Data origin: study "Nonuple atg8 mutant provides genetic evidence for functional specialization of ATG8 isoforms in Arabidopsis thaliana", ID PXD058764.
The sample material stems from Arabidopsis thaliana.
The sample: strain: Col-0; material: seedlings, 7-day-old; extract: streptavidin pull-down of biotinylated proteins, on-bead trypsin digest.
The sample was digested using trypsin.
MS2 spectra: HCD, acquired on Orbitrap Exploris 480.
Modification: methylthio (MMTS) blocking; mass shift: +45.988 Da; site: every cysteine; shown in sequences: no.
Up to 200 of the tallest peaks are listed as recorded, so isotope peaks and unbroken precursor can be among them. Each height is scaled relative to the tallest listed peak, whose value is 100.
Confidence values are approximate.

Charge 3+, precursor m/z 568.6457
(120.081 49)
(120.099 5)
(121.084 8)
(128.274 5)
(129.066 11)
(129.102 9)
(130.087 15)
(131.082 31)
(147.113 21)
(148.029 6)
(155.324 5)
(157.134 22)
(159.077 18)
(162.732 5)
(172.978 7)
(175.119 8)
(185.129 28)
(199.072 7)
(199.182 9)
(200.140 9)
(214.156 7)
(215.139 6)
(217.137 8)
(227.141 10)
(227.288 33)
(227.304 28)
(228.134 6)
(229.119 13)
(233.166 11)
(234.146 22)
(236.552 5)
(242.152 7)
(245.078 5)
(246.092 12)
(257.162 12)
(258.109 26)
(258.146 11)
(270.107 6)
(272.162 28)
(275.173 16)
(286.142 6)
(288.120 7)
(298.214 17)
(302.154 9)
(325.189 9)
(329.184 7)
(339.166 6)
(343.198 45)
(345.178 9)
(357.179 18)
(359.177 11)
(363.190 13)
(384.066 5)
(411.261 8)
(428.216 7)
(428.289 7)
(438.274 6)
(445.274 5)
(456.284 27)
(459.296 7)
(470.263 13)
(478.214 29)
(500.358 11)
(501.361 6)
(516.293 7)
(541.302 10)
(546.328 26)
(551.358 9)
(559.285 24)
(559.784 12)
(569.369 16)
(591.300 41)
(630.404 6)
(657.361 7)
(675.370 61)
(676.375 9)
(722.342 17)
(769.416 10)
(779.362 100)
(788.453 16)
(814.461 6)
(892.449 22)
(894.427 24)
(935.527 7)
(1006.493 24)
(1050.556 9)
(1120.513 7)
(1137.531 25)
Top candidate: AGEVIALDFIESAIQK 99%
Chemical formula: C77H126N18O25
Explained intensity: 33%
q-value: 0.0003
Measured neutral mass: 1702.915 Da
Order not shown by the fragments: A1-G2, A13-I14
Fragment ions: 147.113 -> y1, 275.173 -> y2, 459.296 -> y4, 546.328 -> y5, 675.370 -> y6, 788.453 -> y7, 935.527 -> y8, 1050.556 -> y9, 129.066 -> b2, 258.109 -> b3, 357.179 -> b4, 470.263 -> b5, 541.302 -> b6, 769.416 -> b8, 129.102 -> y1-H2O, 130.087 -> y1-NH3, 257.162 -> y2-H2O, 258.146 -> y2-NH3, 657.361 -> y6-H2O, 329.184 -> y6-H2O++, 339.166 -> b4-H2O, 272.162 -> SAI internal, 286.142 -> GEV internal, 288.120 -> ESA internal, 298.214 -> IAL internal, 120.081 -> imm. F, 121.084 -> imm. F iso1, 676.375 -> y6 iso1